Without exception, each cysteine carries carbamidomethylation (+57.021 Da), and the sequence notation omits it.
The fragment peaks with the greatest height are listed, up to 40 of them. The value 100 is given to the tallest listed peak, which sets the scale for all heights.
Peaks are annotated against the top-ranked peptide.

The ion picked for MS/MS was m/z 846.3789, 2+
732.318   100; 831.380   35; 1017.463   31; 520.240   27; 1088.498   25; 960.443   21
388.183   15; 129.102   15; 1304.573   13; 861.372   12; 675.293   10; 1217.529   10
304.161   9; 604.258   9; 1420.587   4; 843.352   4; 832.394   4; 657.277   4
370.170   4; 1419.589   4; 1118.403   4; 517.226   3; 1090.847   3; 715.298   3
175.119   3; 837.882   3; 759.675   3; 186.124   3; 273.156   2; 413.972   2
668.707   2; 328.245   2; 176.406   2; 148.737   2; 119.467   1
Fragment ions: {"175.119": "y1+", "186.124": "internal GK", "273.156": "b3+", "304.161": "y2+", "370.170": "b4-H2O+", "388.183": "b4+", "520.240": "y4+", "604.258": "b6+", "657.277": "b7-H2O+", "675.293": "b7+", "715.298": "y6-NH3+", "732.318": "y6+", "831.380": "y7+", "843.352": "b8-H2O+", "861.372": "b8+", "960.443": "b9+", "1017.463": "y8+", "1088.498": "y9+", "1217.529": "y10+", "1304.573": "y11+", "1419.589": "y12+", "1420.587": "y12+ 13C"}
Ranking:
* SGKDSEAWVPDSEER, 99%
Calculated mass: 1690.7435 Da
Mass error: -0.1 ppm
Explained intensity: 88%
Measured neutral mass: 1690.743 Da
Residues the ladder does not order: S1-K3, P10-D11, S12-E13

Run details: Derived from Homo sapiens. The proteins were cleaved with trypsin. Fragmentation | HCD.